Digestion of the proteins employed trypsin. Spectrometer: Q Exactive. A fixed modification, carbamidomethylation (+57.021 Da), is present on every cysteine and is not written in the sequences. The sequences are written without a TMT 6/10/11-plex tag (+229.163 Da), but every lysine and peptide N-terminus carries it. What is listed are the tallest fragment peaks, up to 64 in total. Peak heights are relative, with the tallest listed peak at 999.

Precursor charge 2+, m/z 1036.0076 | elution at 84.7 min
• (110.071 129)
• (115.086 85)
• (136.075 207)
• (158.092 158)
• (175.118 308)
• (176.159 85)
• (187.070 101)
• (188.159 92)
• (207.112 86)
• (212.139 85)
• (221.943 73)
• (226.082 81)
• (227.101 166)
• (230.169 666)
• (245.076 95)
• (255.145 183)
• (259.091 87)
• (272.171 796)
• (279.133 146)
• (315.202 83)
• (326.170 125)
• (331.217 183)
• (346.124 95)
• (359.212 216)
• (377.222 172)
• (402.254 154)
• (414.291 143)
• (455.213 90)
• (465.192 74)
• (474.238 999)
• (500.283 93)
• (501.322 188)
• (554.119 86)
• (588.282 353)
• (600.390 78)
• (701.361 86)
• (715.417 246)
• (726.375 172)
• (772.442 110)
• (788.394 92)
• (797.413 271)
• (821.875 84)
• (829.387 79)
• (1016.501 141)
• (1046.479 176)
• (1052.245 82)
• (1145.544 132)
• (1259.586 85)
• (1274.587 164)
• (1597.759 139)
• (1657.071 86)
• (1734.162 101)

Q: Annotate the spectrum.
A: 474.238 [b2], 272.171 [y2], 230.169 [tag ion], 588.282 [b3], 175.118 [y1], 797.413 [y7], 359.212 [b1], 255.145 [y2-NH3], 331.217 [a1], 1046.479 [b7], 726.375 [y6], 227.101 [internal-PE], 1274.587 [b9], 158.092 [y1-NH3], 1597.759 [y14], 1145.544 [b8], 326.170 [internal-PEV], 346.124 [internal-SEE], 500.283 [y4], 788.394 [b5], 455.213 [y8-NH3^2], 259.091 [internal-EE], 701.361 [b4]

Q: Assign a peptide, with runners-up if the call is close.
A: EN(+0.98)NISEEVEAPEVEPR, probability 99%

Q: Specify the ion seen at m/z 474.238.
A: That's b2 at m/z 474.238, in other words the first 2 residues (EN), charge 1+.

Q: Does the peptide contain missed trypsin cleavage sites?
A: It has none.